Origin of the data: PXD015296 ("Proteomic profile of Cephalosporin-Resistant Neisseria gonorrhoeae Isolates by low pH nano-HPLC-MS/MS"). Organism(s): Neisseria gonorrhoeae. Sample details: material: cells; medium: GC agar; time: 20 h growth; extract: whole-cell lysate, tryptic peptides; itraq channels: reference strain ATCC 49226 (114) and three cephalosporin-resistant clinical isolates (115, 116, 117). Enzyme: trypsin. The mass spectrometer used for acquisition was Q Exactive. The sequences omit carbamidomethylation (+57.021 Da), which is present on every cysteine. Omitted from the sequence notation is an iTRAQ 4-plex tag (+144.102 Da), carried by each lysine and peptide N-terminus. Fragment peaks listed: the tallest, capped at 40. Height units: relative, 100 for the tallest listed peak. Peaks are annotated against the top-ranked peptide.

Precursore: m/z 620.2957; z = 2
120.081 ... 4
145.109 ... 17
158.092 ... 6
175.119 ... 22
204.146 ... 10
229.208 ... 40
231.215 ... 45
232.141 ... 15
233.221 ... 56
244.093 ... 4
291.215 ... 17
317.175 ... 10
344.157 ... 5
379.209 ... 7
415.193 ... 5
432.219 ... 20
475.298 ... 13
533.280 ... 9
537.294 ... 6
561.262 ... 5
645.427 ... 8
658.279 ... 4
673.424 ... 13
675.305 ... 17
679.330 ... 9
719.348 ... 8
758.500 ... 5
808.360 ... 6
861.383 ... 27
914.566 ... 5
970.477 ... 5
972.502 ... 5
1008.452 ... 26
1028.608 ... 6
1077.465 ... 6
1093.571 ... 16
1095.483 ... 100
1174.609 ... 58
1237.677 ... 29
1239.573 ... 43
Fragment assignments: 175.119 -> y1, 432.219 -> y4, 561.262 -> y5, 675.305 -> y6, 861.383 -> y7, 1008.452 -> y8, 232.141 -> b1, 379.209 -> b2, 679.330 -> b4, 158.092 -> y1-NH3, 344.157 -> y3-NH3, 415.193 -> y4-NH3, 658.279 -> y6-NH3, 204.146 -> a1, 537.294 -> a3, 120.081 -> imm. F, 145.109 -> cleaved tag
Leading candidate: SFWNEAGER - 99%
PTMs: only the fixed ones
Calculated monoisotopic mass: 1238.5802 Da
Error: -2.7 ppm
Intensity explained: 29%
Cleavages seen: 6 of 8
Peptide ends: one end was not made by the enzyme